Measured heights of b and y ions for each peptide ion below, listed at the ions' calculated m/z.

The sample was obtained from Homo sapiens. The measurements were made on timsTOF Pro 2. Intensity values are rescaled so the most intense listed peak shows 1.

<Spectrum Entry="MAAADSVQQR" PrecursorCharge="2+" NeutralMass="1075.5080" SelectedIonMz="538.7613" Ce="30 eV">
<mz_values>274.122 303.178 345.159 431.236 530.305 617.337 732.363 803.401 874.438 945.475</mz_values>
<intensity_values>0.35 0.55 0.12 0.29 0.12 0.87 1.00 0.72 0.43 0.11</intensity_values>
<annotation>"b3" "y2" "b4" "y3" "y4" "y5" "y6" "y7" "y8" "y9"</annotation>
</Spectrum>

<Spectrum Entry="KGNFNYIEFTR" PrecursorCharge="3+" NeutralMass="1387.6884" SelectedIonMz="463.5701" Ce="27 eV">
<mz_values>276.167 300.167 423.235 447.235 545.272 552.278 561.278 665.362 724.341 837.425</mz_values>
<intensity_values>0.08 0.21 0.62 0.21 0.07 1.00 0.18 0.48 0.38 0.07</intensity_values>
<annotation>"y2" "b3" "y3" "b4" "y8++" "y4" "b5" "y5" "b6" "b7"</annotation>
</Spectrum>

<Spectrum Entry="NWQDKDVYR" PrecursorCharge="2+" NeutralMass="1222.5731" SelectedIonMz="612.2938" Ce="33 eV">
<mz_values>301.130 338.182 429.188 437.251 552.278 680.373 787.337 795.400 886.405 923.458 1109.537</mz_values>
<intensity_values>0.20 0.43 0.57 1.00 0.69 0.77 0.57 0.36 0.89 0.85 0.18</intensity_values>
<annotation>"b2" "y2" "b3" "y3" "y4" "y5" "b6" "y6" "b7" "y7" "y8"</annotation>
</Spectrum>

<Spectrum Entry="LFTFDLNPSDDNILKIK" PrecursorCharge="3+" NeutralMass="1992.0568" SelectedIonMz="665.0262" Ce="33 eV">
<mz_values>261.160 362.207 388.292 422.269 501.376 571.824 624.303 628.846 685.388 728.503 742.901 843.530 866.959 867.441 940.494 958.557 1045.589 1142.642 1256.684</mz_values>
<intensity_values>0.36 0.15 0.87 0.67 0.39 0.61 0.69 0.76 0.18 0.78 0.73 0.36 1.00 0.76 0.97 0.43 0.21 0.91 0.64</intensity_values>
<annotation>"b2" "b3" "y3" "y7++" "y4" "y10++" "b5" "y11++" "y12++" "y6" "y13++" "y7" "y15++" "b15++" "y16++" "y8" "y9" "y10" "y11"</annotation>
</Spectrum>

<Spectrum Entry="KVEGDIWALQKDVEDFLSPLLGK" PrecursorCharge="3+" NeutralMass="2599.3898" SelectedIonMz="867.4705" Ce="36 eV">
<mz_values>204.134 317.218 430.302 527.355 614.387 642.346 692.367 727.471 730.903 741.901 806.422 828.425 863.936 886.993 899.462 937.470 989.567 994.012 1012.546 1037.528 1094.088 1118.609 1140.605 1142.597 1187.120 1199.139 1217.678 1332.705</mz_values>
<intensity_values>1.00 0.22 0.46 0.86 0.10 0.23 0.40 0.64 0.31 0.52 0.30 0.40 0.54 0.23 0.40 0.13 0.11 0.72 0.32 0.61 0.72 0.44 0.24 0.24 0.77 0.57 0.10 0.12</intensity_values>
<annotation>"y2" "y3" "y4" "y5" "y6" "b6" "b12++" "y7" "y13++" "b13++" "b14++" "b7" "b15++" "y16++" "b8" "b16++" "y9" "b17++" "b9" "b18++" "y19++" "y10" "b10" "b20++" "y21++" "b21++" "y11" "y12"</annotation>
</Spectrum>

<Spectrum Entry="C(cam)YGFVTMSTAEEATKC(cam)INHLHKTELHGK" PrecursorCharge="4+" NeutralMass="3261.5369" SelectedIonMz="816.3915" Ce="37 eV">
<mz_values>324.101 381.123 475.264 528.191 857.962 1047.427 1159.089</mz_values>
<intensity_values>1.00 0.38 0.95 1.00 0.61 0.91 0.84</intensity_values>
<annotation>"b2" "b3" "y8++" "b4" "y14++" "b9" "y20++"</annotation>
</Spectrum>

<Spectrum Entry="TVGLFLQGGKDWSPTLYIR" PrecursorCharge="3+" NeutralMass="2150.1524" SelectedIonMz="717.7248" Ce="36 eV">
<mz_values>201.123 258.145 288.203 371.229 381.729 451.266 501.293 518.297 564.350 651.846 665.398 668.356 696.867 759.440 760.896 762.451 817.438 849.483 890.973 947.515 976.025 1025.560 1035.562 1116.605 1150.589 1278.684 1335.706 1392.727 1520.786</mz_values>
<intensity_values>1.00 0.60 0.44 0.75 0.57 0.63 0.28 0.31 0.13 0.49 0.45 0.64 0.71 0.29 0.53 0.84 0.57 0.25 0.44 0.59 0.87 0.54 0.47 0.43 0.40 0.15 0.40 0.25 0.25</intensity_values>
<annotation>"b2" "b3" "y2" "b4" "y6++" "y3" "b10++" "b5" "y4" "b12++" "y5" "y11++" "y12++" "b7" "y13++" "y6" "y14++" "y7" "y15++" "y16++" "y17++" "y18++" "y8" "b11" "y9" "y10" "y11" "y12" "y13"</annotation>
</Spectrum>